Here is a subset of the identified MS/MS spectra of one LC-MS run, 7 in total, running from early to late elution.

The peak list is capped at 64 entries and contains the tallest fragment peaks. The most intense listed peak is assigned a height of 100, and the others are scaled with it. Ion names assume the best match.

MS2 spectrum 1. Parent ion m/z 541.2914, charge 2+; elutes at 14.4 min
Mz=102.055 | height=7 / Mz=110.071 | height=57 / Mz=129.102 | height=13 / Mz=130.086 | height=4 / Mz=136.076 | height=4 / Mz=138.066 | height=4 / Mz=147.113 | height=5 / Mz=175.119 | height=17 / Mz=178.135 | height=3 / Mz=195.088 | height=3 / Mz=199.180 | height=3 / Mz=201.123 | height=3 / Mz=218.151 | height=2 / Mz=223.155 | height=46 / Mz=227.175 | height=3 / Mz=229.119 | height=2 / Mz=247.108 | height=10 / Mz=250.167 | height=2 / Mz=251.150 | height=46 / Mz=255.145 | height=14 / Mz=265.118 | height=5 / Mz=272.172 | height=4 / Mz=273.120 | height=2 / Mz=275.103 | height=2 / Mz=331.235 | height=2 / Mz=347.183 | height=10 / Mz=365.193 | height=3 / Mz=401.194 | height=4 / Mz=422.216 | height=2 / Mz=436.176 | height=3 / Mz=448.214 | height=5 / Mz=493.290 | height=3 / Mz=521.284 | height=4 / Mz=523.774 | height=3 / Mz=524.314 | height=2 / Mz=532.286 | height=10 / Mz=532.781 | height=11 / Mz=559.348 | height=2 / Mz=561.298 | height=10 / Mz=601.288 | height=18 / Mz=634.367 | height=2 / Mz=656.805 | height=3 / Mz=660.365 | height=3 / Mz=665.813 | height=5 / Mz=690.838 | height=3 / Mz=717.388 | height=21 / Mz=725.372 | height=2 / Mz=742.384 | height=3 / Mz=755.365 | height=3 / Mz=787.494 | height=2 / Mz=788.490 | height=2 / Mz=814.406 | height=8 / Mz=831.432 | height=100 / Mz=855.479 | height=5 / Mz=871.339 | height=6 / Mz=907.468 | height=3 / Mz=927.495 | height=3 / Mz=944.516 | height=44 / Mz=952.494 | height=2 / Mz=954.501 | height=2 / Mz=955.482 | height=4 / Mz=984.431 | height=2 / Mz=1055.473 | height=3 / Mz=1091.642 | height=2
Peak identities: 175.119 y1 +R | 448.214 y4 +SAD | 561.298 y5 +L | 660.365 y6 +V | 717.388 y7 +G | 831.432 y8 +N | 944.516 y9 +L | 251.150 b2 +HL | 365.193 b3 +N | 422.216 b4 +G | 521.284 b5 +V | 634.367 b6 +L | 907.468 b9 +SAD | 273.120 y2-NH3 | 814.406 y8-NH3 | 927.495 y9-NH3 | 347.183 b3-H2O | 223.155 a2 | 493.290 a5 | 532.286 parent-H2O++ | 532.781 parent-NH3++ | 201.123 LS internal | 110.071 Imm-H
What it could be:
1) HLNGVLSADR (almost certain)
Elemental formula: C45H76N16O15 | Error: +0.6 ppm | Bonds covered: 7 of 9

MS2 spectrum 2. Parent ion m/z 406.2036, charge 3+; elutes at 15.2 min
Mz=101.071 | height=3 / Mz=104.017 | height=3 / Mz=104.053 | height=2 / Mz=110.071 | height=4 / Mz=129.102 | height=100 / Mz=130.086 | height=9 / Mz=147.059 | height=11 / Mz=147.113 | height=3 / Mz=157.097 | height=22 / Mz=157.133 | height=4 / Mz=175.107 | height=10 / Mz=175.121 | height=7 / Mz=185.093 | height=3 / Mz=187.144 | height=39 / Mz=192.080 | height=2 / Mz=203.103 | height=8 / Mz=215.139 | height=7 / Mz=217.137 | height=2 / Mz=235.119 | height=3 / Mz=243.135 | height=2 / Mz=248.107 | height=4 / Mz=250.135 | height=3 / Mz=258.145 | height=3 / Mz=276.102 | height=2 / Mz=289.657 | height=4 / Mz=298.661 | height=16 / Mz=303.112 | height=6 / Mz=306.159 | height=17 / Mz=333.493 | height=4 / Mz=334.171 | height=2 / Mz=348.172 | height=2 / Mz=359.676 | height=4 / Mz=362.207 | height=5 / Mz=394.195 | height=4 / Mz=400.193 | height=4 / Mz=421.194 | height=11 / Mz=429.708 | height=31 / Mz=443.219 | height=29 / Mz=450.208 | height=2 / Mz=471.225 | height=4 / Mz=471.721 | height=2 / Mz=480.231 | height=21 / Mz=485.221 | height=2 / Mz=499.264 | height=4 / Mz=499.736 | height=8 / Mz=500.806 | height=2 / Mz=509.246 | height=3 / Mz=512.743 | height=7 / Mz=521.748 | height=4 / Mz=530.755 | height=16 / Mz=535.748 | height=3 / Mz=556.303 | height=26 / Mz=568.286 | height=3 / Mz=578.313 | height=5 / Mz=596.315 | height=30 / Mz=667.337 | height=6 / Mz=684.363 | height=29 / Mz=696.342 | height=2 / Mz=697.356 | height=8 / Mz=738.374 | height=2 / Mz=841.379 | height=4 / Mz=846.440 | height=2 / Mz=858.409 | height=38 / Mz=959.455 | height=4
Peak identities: 175.121 y1 +R | 306.159 y2 +M | 443.219 y3 +H | 556.303 y4 +L | 684.363 y5 +Q | 858.409 y6 +C[+71.0371] | 429.708 y6++ | 959.455 y7 +T | 480.231 y7++ | 530.755 y8++ +T | 157.097 b2 +GV | 258.145 b3 +T | 521.748 b9++ | 667.337 y5-NH3 | 334.171 y5-NH3++ | 841.379 y6-NH3 | 421.194 y6-NH3++ | 471.225 y7-H2O++ | 471.721 y7-NH3++ | 512.743 b9-H2O++ | 129.102 a2 | 175.107 TT-CO internal | 185.093 TT-H2O internal | 203.103 TT internal | 248.107 TC[+71.0371]-CO internal | 276.102 TC[+71.0371] internal | 303.112 C[+71.0371]Q internal | 101.071 Imm-Q | 104.053 Imm-M | 110.071 Imm-H
What it could be:
1) GVTTC[+71.0371]QLHMR (highly likely)

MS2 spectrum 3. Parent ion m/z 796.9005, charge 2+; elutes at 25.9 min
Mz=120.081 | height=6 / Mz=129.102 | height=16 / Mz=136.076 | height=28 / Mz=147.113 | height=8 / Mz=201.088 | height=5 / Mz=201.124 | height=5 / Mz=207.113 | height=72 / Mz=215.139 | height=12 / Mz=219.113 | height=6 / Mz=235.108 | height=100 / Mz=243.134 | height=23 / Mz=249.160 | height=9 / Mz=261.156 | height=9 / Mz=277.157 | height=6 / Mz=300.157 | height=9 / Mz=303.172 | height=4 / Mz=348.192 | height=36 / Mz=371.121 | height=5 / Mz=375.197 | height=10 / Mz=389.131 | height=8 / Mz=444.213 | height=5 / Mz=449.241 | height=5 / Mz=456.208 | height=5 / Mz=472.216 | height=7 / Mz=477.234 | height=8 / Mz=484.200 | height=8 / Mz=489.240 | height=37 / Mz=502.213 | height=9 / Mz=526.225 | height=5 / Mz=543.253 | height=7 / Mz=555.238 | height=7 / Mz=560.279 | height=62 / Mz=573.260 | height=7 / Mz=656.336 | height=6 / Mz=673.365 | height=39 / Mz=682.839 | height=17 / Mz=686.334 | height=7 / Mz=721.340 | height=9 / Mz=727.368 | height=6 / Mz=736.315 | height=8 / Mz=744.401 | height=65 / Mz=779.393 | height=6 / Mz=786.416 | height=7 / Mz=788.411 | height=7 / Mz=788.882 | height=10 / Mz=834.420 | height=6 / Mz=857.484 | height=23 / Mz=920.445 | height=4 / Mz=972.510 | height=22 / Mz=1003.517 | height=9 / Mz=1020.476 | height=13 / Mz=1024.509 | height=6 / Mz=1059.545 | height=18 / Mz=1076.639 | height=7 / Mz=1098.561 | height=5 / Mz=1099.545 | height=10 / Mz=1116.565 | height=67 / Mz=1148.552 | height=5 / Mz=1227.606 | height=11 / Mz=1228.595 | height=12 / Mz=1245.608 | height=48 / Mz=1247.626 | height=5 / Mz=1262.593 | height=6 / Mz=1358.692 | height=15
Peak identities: 147.113 y1 +K | 261.156 y2 +N | 375.197 y3 +N | 489.240 y4 +N | 560.279 y5 +A | 673.365 y6 +L | 744.401 y7 +A | 857.484 y8 +I | 972.510 y9 +D | 1059.545 y10 +S | 1116.565 y11 +G | 1245.608 y12 +E | 1358.692 y13 +L | 235.108 b2 +AY | 348.192 b3 +L | 477.234 b4 +E | 736.315 b7 +GSD | 920.445 b9 +IA | 129.102 y1-H2O | 472.216 y4-NH3 | 543.253 y5-NH3 | 656.336 y6-NH3 | 727.368 y7-NH3 | 1098.561 y11-H2O | 1099.545 y11-NH3 | 1227.606 y12-H2O | 207.113 a2 | 449.241 a4 | 215.139 LE-CO internal | 243.134 LE internal | 249.160 YL-CO internal | 277.157 YL internal | 300.157 LEG internal | 389.131 EGSD internal | 136.076 Imm-Y
What it could be:
1) AYLEGSDIALANNNK (almost certain)
Elemental formula: C68H109N19O25 | Error: +1.4 ppm | Bonds covered: 13 of 14

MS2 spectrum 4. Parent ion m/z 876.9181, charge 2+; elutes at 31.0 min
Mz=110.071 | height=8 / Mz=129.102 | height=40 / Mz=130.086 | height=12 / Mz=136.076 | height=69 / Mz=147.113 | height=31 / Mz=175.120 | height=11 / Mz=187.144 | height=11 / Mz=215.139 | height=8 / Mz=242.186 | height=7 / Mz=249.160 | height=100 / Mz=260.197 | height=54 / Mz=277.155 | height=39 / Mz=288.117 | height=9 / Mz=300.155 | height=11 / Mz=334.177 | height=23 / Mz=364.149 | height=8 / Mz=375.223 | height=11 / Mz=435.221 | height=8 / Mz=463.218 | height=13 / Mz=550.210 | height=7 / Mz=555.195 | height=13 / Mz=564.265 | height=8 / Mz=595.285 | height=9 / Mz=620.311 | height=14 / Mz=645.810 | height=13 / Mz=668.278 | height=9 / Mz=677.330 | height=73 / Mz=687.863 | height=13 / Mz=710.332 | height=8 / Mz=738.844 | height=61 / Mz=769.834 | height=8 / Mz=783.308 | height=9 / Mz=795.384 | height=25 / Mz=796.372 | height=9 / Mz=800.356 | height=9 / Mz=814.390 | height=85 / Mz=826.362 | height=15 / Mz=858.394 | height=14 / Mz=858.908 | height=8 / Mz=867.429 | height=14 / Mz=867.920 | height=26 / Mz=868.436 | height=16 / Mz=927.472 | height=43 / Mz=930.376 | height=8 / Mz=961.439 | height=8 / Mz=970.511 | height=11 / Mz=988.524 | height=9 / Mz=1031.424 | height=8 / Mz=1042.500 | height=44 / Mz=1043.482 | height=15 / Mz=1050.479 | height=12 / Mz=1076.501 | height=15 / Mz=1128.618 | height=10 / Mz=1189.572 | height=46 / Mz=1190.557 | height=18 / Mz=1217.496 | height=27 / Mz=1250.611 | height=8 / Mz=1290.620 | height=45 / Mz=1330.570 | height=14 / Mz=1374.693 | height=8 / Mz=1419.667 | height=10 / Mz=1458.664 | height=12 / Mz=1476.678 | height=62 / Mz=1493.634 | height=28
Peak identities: 147.113 y1 +K | 260.197 y2 +L | 375.223 y3 +D | 620.311 y6 +GGM | 677.330 y7 +G | 814.390 y8 +H | 927.472 y9 +I | 1042.500 y10 +D | 1189.572 y11 +F | 595.285 y11++ | 1290.620 y12 +T | 645.810 y12++ | 1419.667 y13 +E | 710.332 y13++ | 1476.678 y14 +G | 738.844 y14++ | 795.384 y15++ +L | 277.155 b2 +YL | 334.177 b3 +G | 463.218 b4 +E | 564.265 b5 +T | 826.362 b7 +FD | 1076.501 b9 +IH | 1190.557 b11 +GG | 1493.634 b14 +GMD | 129.102 y1-H2O | 130.086 y1-NH3 | 242.186 y2-H2O | 796.372 y8-H2O | 1458.664 y14-H2O | 249.160 a2 | 435.221 a4 | 867.920 parent-H2O++ | 288.117 GET internal | 300.155 LGE internal | 364.149 TFD internal | 110.071 Imm-H | 136.076 Imm-Y
What it could be:
1) YLGETFDIHGGGMDLK (almost certain)
Elemental formula: C78H117N19O25S | Error: +1.6 ppm | Bonds covered: 14 of 15

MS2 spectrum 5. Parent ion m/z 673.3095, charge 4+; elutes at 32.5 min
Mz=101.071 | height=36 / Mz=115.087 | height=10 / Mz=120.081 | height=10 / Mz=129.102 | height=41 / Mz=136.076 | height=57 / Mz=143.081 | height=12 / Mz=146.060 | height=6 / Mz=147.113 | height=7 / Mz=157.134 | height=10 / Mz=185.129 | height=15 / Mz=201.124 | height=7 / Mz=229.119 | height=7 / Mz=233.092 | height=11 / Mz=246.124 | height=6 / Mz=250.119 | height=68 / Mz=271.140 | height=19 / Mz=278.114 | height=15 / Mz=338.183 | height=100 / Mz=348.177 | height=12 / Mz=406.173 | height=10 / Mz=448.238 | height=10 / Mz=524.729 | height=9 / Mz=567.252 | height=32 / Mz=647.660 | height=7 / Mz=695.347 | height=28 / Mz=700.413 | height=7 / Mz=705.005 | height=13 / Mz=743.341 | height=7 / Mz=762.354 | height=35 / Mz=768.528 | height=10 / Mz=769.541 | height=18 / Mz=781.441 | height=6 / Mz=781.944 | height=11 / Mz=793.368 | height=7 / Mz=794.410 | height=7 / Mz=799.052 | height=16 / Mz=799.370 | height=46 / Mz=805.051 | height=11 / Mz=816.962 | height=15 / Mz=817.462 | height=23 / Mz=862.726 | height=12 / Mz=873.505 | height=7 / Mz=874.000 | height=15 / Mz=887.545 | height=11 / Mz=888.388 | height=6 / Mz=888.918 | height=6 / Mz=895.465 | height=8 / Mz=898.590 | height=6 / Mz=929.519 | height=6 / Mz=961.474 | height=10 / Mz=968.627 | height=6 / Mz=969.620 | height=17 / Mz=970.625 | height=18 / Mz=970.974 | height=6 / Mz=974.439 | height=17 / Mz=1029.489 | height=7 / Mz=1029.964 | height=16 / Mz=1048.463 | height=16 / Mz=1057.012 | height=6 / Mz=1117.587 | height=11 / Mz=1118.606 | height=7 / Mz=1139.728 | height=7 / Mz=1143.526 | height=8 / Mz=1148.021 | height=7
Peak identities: 338.183 y2 +YR | 567.252 y5 +GGD | 695.347 y6 +K | 348.177 y6++ | 794.410 y7 +V | 895.465 y8 +T | 448.238 y8++ | 970.974 y16++ | 647.660 y16+++ | 1057.012 y18++ +GD | 705.005 y18+++ | 743.341 y19+++ +D | 762.354 y20+++ +G | 278.114 b2 +NY | 406.173 b3 +Q | 250.119 a2 | 201.124 TV internal | 101.071 Imm-Q | 120.081 Imm-F | 136.076 Imm-Y
What it could be:
1) NYQGDGDSTYRLFYDTVKGGDYR (highly likely)
Elemental formula: C118H168N32O41 | Error: +1.6 ppm | Bonds covered: 10 of 22

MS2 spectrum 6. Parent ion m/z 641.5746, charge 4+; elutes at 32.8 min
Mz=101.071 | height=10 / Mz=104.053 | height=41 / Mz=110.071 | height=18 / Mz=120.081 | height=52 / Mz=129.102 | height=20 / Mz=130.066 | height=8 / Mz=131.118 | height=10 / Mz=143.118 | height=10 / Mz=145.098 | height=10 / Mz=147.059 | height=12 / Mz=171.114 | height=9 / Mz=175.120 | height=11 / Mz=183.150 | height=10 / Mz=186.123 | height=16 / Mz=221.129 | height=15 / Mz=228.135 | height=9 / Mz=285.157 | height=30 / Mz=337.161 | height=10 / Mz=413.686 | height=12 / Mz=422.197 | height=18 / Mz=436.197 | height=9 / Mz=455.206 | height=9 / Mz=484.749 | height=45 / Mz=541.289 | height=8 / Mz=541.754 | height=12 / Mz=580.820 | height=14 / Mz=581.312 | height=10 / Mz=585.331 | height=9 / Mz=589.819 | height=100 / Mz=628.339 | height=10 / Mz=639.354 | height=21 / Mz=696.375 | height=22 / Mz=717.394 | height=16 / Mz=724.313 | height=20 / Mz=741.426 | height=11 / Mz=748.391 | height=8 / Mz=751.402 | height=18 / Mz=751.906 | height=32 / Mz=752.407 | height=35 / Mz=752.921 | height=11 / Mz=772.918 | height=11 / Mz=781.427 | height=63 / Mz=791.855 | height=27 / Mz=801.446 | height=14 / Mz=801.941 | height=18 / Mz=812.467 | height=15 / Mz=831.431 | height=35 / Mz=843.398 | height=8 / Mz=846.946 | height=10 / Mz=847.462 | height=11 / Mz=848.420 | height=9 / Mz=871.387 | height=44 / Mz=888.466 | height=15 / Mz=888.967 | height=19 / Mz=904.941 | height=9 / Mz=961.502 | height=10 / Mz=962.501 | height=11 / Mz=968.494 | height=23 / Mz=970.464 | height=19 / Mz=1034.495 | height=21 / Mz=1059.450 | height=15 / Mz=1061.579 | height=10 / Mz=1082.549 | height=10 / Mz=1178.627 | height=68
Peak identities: 175.120 y1 +R | 717.394 y7 | 831.431 y8 +N | 968.494 y9 +H | 484.749 y9++ | 541.289 y10++ +I | 1178.627 y11 +P | 589.819 y11++ | 639.354 y12++ +V | 696.375 y13++ +N | 752.921 y14++ +L | 781.427 y15++ +G | 846.946 y16++ +M | 337.161 b3 +AQH | 724.313 b6 +WSN | 871.387 b7 +F | 436.197 b7++ | 1059.450 b9 +MG | 580.820 y11-H2O++ | 581.312 y11-NH3++ | 772.918 y15-NH3++ | 143.118 GL-CO internal | 171.114 GL internal | 228.135 LN internal | 285.157 GLN internal | 101.071 Imm-Q | 104.053 Imm-M | 110.071 Imm-H | 120.081 Imm-F
What it could be:
1) AQHWSNFMGLNVPIHNGAETLAR (almost certain)
Elemental formula: C113H171N35O32S | Error: +5.6 ppm | Bonds covered: 13 of 22

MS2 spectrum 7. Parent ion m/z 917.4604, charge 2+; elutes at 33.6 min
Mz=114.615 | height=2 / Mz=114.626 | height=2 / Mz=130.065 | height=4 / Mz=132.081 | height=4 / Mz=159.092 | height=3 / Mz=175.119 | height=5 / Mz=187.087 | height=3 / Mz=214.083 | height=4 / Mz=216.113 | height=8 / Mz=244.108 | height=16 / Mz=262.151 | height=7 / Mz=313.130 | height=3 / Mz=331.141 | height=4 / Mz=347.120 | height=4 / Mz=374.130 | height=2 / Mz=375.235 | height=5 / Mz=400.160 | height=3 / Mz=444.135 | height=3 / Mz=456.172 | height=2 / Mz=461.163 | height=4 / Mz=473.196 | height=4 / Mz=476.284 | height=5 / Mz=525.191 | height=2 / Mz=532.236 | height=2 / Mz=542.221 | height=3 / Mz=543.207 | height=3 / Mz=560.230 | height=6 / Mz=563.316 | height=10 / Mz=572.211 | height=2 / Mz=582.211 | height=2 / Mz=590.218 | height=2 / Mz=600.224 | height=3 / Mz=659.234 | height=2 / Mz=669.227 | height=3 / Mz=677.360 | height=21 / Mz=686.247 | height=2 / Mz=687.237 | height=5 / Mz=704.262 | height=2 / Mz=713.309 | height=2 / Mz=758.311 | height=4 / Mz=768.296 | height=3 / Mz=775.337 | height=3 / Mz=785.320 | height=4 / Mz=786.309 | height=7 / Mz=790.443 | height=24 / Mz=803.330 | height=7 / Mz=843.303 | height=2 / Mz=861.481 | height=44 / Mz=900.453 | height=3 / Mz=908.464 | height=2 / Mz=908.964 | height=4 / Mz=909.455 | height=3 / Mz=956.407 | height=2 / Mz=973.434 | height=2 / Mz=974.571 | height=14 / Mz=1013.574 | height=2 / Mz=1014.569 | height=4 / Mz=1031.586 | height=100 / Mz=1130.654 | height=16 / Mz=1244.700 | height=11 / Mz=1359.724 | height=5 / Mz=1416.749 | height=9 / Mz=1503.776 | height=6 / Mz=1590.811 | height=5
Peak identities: 175.119 y1 +R | 262.151 y2 +S | 375.235 y3 +L | 476.284 y4 +T | 563.316 y5 +S | 677.360 y6 +N | 790.443 y7 +L | 861.481 y8 +A | 974.571 y9 +L | 1031.586 y10 +G | 1130.654 y11 +V | 1244.700 y12 +N | 1359.724 y13 +D | 1416.749 y14 +G | 1503.776 y15 +S | 1590.811 y16 +S | 244.108 b2 +GW | 331.141 b3 +S | 590.218 b6 +SGD | 704.262 b7 +N | 803.330 b8 +V | 973.434 b10 +GL | 1013.574 y10-H2O | 313.130 b3-H2O | 400.160 b4-H2O | 572.211 b6-H2O | 686.247 b7-H2O | 687.237 b7-NH3 | 785.320 b8-H2O | 786.309 b8-NH3 | 956.407 b10-NH3 | 216.113 a2 | 775.337 a8 | 347.120 SSGD internal | 374.130 SGDN internal | 159.092 Imm-W
What it could be:
1) GWSSGDNVGLALNSTLSR (almost certain)
Elemental formula: C77H124N24O28 | Error: +2.5 ppm | Bonds covered: 16 of 17

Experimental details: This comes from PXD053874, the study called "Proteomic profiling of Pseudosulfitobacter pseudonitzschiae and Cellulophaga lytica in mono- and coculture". Organisms in this study: Cellulophaga lytica and Pseudosulfitobacter pseudonitzschiae. The study examines how coculture on agar affects the proteomes of the marine bacteria Pseudosulfitobacter pseudonitzschiae SW and Cellulophaga lytica PlyA2, which interact through microbial hitchhiking. Monocultures of each strain and cocultures were grown on rich marine agar, with four biological replicate plates per condition, and analysed by label-free shotgun proteomics. Sample details: material: cells from agar colonies; medium: RMAR agar (1.2% agar). Protein digestion was performed with trypsin. Spectra were recorded on Orbitrap Exploris 480 using HCD fragmentation.